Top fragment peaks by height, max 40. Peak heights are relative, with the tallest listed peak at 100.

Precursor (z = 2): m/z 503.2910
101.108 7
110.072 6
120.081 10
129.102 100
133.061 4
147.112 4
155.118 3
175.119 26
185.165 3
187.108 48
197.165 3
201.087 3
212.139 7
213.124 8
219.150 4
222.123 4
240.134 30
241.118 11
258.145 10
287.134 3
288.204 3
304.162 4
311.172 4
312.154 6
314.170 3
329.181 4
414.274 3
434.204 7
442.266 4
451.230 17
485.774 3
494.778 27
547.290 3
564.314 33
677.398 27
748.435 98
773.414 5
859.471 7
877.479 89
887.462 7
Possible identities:
  KEALLFER: 99%
Mods: none
Chemical formula: C46H76N12O13
Calculated monoisotopic mass: 1004.5655 Da
Precursor error: +2.0 ppm
Share of listed intensity explained: 68%
Bond coverage: 7 of 7
Precursor neutral mass: 1004.567 Da
Fragment annotation: y1 175.119, y2 304.162, y3 451.230, y4 564.314, y5 677.398, y6 748.435, y7 877.479, b2 258.145, b3 329.181, b4 442.266, y2-NH3 287.134, y3-NH3 434.204, y4-NH3 547.290, y7-H2O 859.471, b2-H2O 240.134, b2-NH3 241.118, b3-H2O 311.172, b3-NH3 312.154, b4-NH3^2 213.124, a1 101.108, a4 414.274, parent-NH3^2 494.778, int(EA) 201.087, int(EAL) 314.170, immonium F 120.081

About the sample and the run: Organisms in this study: Homo sapiens and Burkholderia thailandensis. The proteins had been digested by trypsin. The peptides were measured on Q Exactive.